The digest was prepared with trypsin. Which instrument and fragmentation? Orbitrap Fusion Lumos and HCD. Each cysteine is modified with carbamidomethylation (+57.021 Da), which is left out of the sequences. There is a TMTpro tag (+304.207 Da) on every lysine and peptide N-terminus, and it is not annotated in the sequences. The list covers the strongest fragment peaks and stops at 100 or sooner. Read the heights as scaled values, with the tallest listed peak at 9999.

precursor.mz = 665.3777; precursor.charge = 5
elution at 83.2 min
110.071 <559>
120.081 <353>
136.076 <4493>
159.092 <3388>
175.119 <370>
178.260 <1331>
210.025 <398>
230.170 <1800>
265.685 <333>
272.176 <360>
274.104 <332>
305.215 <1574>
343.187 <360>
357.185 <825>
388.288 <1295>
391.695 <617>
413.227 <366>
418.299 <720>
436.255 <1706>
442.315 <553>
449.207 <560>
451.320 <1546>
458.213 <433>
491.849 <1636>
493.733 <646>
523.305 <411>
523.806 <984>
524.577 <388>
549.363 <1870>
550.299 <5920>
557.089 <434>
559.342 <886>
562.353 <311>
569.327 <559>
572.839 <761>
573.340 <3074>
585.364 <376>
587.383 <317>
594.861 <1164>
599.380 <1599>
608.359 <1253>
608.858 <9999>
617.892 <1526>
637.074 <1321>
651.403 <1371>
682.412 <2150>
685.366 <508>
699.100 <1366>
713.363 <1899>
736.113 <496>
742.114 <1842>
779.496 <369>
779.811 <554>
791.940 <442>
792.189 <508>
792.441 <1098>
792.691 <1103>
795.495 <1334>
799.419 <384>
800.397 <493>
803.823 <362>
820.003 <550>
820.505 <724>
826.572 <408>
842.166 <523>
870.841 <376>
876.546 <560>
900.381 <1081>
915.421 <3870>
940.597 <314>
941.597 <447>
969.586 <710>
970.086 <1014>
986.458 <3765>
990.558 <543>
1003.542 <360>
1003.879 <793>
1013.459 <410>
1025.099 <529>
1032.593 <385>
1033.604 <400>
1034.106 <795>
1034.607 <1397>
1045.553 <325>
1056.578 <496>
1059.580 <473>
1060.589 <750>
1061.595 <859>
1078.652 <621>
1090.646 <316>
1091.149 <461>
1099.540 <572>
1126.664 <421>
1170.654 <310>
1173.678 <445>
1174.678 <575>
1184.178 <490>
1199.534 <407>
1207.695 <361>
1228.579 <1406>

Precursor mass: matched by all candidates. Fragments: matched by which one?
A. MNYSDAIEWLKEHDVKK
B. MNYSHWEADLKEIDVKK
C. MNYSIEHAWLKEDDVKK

The answer is A, MNYSDAIEWLKEHDVKK.

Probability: 99%
Peaks accounted for: H immonium at 110.071, Y immonium at 136.076, W immonium at 159.092, int SDA at 274.104, tag ion at 305.215, b1 at 436.255, y2 2+ at 442.315, y1 at 451.320, y3 2+ at 491.849, y4 2+ at 549.363, b2 at 550.299, int KE at 562.353, y7 3+ at 599.380, y5 2+ at 617.892, y8 3+ at 637.074, y6 2+ at 682.412, a3 at 685.366, y9 3+ at 699.100, b3 at 713.363, y10 3+ at 742.114, y11 3+ at 779.811, b4 at 800.397, y14 3+ at 870.841, b5 at 915.421, b6 at 986.458, b7 at 1099.540, b8 at 1228.579